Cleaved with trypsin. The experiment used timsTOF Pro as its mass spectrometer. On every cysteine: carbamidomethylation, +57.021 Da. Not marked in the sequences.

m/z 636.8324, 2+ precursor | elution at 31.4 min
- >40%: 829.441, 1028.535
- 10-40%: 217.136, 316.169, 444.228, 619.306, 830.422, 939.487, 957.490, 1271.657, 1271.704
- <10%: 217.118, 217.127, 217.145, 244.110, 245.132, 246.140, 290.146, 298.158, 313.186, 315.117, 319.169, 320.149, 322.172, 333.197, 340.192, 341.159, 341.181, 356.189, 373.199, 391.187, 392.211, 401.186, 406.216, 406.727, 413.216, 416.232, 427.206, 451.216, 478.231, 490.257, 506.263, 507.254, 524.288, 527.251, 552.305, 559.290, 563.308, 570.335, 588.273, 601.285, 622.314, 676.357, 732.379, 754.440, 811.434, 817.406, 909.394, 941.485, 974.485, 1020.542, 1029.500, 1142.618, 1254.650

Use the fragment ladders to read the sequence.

The 2+ precursor at m/z 636.8324 corresponds to a neutral mass of 1271.650 Da.

y fragments, read from the C-terminus, starting with one water and one proton (19.018):
y2 290.146: +271.128 = possibly D + R
y3 391.187: +101.041 = T
y4 490.257: +99.070 = V
y5 619.306: +129.049 = E
y6 732.379: +113.073 = L/I
y7 829.441: +97.062 = P
y8 957.490: +128.049 = Q
y9 1028.535: +71.045 = A
MH+ minus the last y ion: 244.12 = possibly F + P, or L/I + M

Here is the b series, read from the N-terminus and starting from a proton (1.007):
b2 245.132: +244.125 = possibly F + P, or L/I + M
b3 316.169: +71.037 = A
b4 444.228: +128.059 = Q

These steps get as far as {244.125}AQPLEVT{271.128}, leaving the gaps open. Any L could be I.

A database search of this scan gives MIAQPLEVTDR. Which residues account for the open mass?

244.125: MI, 244.125 by calculation
271.128: DR, 271.128 by calculation
Calculated mass 1271.654 Da; observed 1271.650 Da.

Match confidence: 0.99
What each peak is: 829.441 [y7] | 1028.535 [y9] | 444.228 [b4] | 217.136 [a2] | 939.487 [y8-H2O] | 619.306 [y5] | 316.169 [b3] | 957.490 [y8] | 416.232 [a4] | 811.434 [y7-H2O] | 490.257 [y4] | 245.132 [b2] | 732.379 [y6] | 601.285 [y5-H2O] | 313.186 [int IAQ] | 391.187 [y3] | 406.216 [y7-H2O^2] | 298.158 [b3-H2O] | 506.263 [y9-NH3^2] | 427.206 [b4-NH3] | 290.146 [y2]